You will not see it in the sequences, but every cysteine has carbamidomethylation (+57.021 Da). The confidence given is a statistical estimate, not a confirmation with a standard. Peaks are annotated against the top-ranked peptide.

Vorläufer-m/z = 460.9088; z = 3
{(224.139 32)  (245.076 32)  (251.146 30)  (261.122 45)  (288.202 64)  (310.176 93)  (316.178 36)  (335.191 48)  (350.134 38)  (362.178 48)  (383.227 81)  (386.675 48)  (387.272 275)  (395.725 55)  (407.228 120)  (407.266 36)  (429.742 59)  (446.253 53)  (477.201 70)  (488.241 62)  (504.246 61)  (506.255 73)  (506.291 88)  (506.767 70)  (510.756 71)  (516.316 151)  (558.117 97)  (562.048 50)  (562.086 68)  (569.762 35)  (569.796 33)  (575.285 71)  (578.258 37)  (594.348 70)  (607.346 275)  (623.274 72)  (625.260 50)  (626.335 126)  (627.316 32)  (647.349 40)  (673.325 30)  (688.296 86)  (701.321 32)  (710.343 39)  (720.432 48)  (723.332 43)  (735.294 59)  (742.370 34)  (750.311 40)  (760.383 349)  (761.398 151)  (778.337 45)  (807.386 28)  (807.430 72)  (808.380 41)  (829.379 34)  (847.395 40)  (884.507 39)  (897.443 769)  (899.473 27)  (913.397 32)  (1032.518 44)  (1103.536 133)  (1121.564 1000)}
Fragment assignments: 288.202 = y(2) | 387.272 = y(3) | 516.316 = y(4) | 760.383 = y(6) | 897.443 = y(7) | 569.796 = y(9)++ | 626.335 = y(10)++ | 742.370 = y(6)-H2O | 1121.564 = y(9)-NH3 | 847.395 = b(7)-H2O | 245.076 = internal DE
First choice: ELQIHDEEVLR [confident, 99%]
Formula: C59H97N17O21
Backbone bonds with an ion: 7 of 10
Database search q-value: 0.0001
Protein's organism: Homo sapiens
Precursor neutral mass: 1379.705 Da

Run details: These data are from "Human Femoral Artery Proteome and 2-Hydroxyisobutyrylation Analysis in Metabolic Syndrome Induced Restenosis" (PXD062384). The specimen is from Homo sapiens. Proteins were cut into peptides with trypsin. Measurements were performed with timsTOF Pro as the instrument. Fragment m/z values are singly charged equivalents where a charge could be assigned, and as recorded otherwise.